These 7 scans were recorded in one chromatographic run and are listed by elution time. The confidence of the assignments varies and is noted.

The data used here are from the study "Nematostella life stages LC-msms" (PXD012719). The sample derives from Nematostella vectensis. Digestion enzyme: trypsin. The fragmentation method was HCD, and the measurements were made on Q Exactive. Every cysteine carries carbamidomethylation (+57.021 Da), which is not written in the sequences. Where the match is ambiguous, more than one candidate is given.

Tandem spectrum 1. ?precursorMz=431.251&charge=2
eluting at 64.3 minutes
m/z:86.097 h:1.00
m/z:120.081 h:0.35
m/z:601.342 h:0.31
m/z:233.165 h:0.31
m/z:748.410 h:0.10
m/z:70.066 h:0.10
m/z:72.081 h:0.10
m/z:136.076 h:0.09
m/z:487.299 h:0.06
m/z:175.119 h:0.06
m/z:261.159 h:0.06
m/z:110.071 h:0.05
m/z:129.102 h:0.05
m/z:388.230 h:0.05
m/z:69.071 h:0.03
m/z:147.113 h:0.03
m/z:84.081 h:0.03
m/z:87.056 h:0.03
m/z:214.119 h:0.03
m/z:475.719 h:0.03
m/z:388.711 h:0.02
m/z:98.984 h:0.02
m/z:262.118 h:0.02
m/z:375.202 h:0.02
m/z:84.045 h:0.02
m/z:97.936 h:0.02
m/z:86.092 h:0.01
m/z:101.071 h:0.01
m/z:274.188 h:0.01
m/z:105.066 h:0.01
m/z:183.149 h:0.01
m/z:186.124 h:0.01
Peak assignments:
86.097 imm(L/I)
120.081 imm(F)
601.342 y5
233.165 a2
748.410 y6
72.081 imm(V)
487.299 y4
175.119 y1
261.159 b2
388.230 y3
87.056 imm(N)
214.119 internal NV
262.118 internal FN
375.202 b3
274.188 y2
186.124 internal NV-CO
Proposed peptide: IFNVNVR - 99%
Mods: none
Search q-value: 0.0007
Protein match: Protein DD3-3 (NEMVEDRAFT_v1g239646, A7RNS1)
Residues: 403-409
Precursor neutral mass: 860.487 Da

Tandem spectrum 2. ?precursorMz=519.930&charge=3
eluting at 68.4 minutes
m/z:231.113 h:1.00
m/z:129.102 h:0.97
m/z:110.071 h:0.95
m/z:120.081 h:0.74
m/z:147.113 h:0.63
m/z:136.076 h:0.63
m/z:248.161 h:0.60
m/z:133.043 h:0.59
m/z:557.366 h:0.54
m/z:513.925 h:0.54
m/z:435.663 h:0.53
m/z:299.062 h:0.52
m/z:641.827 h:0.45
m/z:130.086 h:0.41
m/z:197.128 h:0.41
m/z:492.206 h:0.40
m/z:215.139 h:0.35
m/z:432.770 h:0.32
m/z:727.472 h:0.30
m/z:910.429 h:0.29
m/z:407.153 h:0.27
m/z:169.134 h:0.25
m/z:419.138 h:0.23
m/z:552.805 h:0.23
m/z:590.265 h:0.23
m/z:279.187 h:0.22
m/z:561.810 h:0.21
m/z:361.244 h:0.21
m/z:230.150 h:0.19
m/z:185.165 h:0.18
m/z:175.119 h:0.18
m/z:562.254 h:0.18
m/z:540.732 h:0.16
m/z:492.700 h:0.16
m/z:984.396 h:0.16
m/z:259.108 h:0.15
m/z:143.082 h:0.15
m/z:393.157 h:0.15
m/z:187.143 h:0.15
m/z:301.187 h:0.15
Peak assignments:
129.102 y1-H2O
110.071 imm(H)
120.081 imm(F)
147.113 y1
248.161 y2
133.043 imm(C(cam))
557.366 y5
513.925 p-H2O^3
435.663 b7-H2O^2
641.827 y11^2
130.086 y1-NH3
197.128 internal PV
492.206 b8-H2O^2
215.139 internal IT
432.770 y8^2
727.472 y7
407.153 b6-H2O^2
169.134 internal PV-CO
419.138 b3-NH3
552.805 y10-H2O^2
590.265 b10-H2O^2
279.187 y5^2
561.810 y10^2
361.244 y3
230.150 y2-H2O
540.732 b9-H2O^2
492.700 b8-NH3^2
984.396 b8-NH3
259.108 b2-NH3
187.143 internal IT-CO
Proposed peptide: QFCEEHGLPVITK - 99%
Mods: only the fixed ones
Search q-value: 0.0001
Precursor neutral mass: 1556.768 Da

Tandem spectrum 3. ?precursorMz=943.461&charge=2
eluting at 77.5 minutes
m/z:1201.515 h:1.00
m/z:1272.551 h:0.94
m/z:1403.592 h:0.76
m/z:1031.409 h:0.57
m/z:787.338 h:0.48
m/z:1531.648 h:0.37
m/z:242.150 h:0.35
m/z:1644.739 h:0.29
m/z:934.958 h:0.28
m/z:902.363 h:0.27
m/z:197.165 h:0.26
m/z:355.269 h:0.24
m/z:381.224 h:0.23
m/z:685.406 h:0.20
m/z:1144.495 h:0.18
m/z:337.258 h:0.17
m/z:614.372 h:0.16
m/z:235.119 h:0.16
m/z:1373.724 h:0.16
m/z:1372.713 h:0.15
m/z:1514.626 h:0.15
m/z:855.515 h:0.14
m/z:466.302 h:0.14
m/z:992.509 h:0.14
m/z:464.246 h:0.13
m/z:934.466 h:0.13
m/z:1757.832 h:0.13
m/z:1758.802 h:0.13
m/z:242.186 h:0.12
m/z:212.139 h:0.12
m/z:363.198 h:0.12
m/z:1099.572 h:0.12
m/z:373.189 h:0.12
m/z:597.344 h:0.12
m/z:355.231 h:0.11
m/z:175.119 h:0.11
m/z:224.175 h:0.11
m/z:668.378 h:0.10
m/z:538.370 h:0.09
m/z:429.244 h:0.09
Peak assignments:
1201.515 y10
1272.551 y11
1403.592 y12
1031.409 y8
787.338 y6
1531.648 y13
242.150 internal LQ
1644.739 y14
902.363 y7
355.269 b3
685.406 b6
1144.495 y9
337.258 b3-H2O
614.372 b5
1514.626 y13-NH3
855.515 b8
466.302 b4-NH3
464.246 y4
1757.832 y15
242.186 b2
363.198 y3
1099.572 b10
373.189 internal LQM
597.344 b5-NH3
355.231 internal LLQ
175.119 y1
224.175 b2-H2O
668.378 b6-NH3
Proposed peptide: KLLQMAGIEDCYTSTR - 99%
Mods: only the fixed ones
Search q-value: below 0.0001
Protein match: Small ribosomal subunit protein uS5 (NEMVEDRAFT_v1g178799, A7RJJ7)
Residues: 196-211
Precursor neutral mass: 1884.907 Da

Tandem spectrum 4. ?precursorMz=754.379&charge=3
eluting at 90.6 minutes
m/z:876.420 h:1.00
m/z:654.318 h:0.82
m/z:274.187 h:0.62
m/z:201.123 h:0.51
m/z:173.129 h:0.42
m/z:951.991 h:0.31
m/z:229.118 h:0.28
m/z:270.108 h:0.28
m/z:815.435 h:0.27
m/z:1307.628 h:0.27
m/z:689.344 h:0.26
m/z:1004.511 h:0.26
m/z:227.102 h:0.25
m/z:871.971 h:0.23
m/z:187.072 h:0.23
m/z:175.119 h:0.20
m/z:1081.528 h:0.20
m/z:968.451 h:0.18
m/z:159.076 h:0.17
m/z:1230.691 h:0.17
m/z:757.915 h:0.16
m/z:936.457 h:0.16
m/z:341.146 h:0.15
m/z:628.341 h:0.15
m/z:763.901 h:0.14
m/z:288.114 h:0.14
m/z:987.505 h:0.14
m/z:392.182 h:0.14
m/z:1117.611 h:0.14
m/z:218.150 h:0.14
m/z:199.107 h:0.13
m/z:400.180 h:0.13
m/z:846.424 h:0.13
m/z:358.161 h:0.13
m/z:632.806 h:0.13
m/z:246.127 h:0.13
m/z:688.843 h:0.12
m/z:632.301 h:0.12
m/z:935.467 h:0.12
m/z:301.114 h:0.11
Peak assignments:
876.420 y8
274.187 y2
201.123 internal ID-CO
951.991 y17^2
229.118 internal ID
270.108 b3-H2O
815.435 y15^2
1004.511 y9
871.971 y16^2
187.072 b2
175.119 y1
159.076 a2
1230.691 y11
757.915 y14^2
341.146 b4-H2O
288.114 b3
987.505 y18^2
1117.611 y10
400.180 internal DGQV
301.114 internal DGQ
Proposed peptide: GETACIDGQVLLKPGFGEDVR - 98%
Mods: only the fixed ones
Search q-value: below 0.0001
Protein match: Multifunctional protein CAD (NEMVEDRAFT_v1g189113, A7SF31)
Residues: 1799-1819
Precursor neutral mass: 2260.115 Da

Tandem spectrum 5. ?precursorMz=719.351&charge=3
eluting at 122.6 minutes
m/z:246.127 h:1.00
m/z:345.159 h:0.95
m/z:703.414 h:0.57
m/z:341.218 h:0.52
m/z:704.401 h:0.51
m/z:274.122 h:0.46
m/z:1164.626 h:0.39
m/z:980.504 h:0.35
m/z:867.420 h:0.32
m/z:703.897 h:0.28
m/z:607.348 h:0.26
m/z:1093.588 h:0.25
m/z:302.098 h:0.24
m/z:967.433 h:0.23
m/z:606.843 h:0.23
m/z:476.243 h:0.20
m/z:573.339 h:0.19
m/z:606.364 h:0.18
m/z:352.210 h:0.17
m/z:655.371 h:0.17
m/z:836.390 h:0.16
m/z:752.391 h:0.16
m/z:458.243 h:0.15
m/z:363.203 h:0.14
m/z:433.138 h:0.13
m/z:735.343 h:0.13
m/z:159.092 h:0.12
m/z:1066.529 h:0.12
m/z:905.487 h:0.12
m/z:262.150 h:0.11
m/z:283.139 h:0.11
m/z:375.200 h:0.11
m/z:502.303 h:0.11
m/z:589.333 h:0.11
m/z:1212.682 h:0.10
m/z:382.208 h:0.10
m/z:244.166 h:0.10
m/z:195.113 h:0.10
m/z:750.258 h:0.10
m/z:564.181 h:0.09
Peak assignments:
703.414 y7
341.218 y3
703.897 y14^2
607.348 y12^2 isotope
302.098 b3
606.843 y12^2
573.339 internal PPPPIA
606.364 y6
352.210 y7^2
655.371 y13^2
363.203 internal PPPA
433.138 b4
159.092 imm(W)
905.487 y9
502.303 internal PPPPI
589.333 y6-NH3
1212.682 y12
244.166 y2
750.258 b6
564.181 b5
Proposed peptide: DGEMMWPPPPIAMPPPAPPK - 99%
Mods: none
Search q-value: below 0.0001
Precursor neutral mass: 2155.031 Da

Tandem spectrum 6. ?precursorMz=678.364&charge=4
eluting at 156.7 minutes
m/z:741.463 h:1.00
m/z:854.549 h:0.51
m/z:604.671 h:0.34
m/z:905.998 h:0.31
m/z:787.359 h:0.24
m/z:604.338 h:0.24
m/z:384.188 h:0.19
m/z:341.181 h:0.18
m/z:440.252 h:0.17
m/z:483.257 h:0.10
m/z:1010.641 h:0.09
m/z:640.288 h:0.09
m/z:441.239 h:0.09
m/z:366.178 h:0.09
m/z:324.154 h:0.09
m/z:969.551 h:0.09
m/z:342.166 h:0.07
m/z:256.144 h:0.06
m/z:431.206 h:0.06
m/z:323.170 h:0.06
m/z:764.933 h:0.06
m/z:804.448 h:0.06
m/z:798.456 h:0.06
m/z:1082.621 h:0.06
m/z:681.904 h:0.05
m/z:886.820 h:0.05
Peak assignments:
604.671 y16^3 isotope
905.998 y16^2
787.359 b7
604.338 y16^3
640.288 b6
969.551 y9
431.206 internal PWF
1082.621 y10
681.904 y13-H2O^2
Proposed peptide: QGDPIEFLPWFLNALHTALNGTKK - 60%
Precursor neutral mass: 2709.427 Da

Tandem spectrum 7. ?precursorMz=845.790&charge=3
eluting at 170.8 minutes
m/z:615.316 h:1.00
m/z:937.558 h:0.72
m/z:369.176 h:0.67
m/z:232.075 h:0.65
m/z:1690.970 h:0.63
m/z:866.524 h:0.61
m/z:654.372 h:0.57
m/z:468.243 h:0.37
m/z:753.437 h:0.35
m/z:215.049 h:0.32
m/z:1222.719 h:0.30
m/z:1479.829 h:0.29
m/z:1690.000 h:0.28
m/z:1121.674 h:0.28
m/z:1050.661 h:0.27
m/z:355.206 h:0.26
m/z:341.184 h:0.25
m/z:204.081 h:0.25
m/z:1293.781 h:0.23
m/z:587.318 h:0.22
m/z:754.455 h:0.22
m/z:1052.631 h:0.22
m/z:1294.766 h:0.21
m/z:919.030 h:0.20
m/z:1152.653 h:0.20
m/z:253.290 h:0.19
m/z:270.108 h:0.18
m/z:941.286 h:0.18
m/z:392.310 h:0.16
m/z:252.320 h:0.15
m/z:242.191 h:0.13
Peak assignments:
615.316 internal PDGVVF
937.558 y8
369.176 internal PDGV
232.075 b2
866.524 y7
654.372 y5
468.243 internal PDGVV
753.437 y6
1222.719 y11
1479.829 y13
1690.000 y15
1121.674 y10
1050.661 y9
355.206 y3
204.081 a2
1293.781 y12
919.030 y16^2
1152.653 y21^2
270.108 internal PDG
Proposed peptide: ACPDGVVFPLWATALALVWLHAK - 99%
Mods: only the fixed ones
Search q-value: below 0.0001
Protein match: von Willebrand factor A domain-containing protein 5A (NEMVEDRAFT_v1g92763, A7RTF3)
Residues: 720-742
Precursor neutral mass: 2534.348 Da